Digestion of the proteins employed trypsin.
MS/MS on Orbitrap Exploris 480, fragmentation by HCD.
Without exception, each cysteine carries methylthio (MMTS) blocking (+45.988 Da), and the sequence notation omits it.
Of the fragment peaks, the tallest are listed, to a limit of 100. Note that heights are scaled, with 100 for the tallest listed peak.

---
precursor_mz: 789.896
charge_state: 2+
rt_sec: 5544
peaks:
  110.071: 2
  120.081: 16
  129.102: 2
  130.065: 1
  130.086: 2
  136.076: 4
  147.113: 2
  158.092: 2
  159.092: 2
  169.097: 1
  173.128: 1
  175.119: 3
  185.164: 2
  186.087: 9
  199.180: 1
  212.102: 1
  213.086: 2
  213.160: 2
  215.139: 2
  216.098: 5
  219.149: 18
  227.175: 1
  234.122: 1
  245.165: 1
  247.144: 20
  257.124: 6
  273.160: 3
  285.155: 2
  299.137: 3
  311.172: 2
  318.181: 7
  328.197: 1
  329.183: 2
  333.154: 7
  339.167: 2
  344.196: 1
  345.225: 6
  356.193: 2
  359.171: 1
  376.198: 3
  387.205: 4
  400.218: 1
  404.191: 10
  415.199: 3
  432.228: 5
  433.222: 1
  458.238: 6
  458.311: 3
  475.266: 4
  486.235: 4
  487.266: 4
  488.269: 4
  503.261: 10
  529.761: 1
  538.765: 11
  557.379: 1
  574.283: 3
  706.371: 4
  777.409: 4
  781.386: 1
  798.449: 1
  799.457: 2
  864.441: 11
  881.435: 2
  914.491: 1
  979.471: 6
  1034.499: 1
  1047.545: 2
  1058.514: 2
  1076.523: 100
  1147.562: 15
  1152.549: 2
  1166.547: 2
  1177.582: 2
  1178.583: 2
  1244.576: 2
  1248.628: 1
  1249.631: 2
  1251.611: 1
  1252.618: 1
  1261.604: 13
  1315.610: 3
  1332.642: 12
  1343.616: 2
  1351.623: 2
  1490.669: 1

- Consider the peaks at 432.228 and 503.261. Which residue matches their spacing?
  The two peaks differ by 71.033; this matches alanine (A), residue mass 71.037.

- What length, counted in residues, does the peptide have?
  The peptide has 15 residues.

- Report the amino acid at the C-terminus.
  Arginine [R].

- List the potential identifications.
  VFANAPDSACVIGLR (confident)

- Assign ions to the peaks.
  immonium F 120.081
y1-NH3 158.092
int. AP 169.097
y1 175.119
int. VI-CO 185.164
int. AN 186.087
int. PD 213.086
int. VI 213.160
a2 219.149
b2 247.144
int. ANA 257.124
b3 318.181
y3-NH3 328.197
int. FAN 333.154
y3 345.225
int. FANA 404.191
b4-NH3 415.199
b4 432.228
y4 458.311
a5 475.266
b5-NH3 486.235
b5 503.261
y10-H2O 2+ 529.761
y10 2+ 538.765
y5 557.379
y11 2+ 574.283
y6 706.371
y7 777.409
p-NH3 2+ 781.386
y8 864.441
y9 979.471
y10-H2O 1058.514
y10 1076.523
y11 1147.562
y12-NH3 1244.576
y12 1261.604
y13-NH3 1315.610
y13 1332.642

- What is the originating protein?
  ATP-dependent 6-phosphofructokinase, liver type (Pfkl, P30835), residues 699 to 713.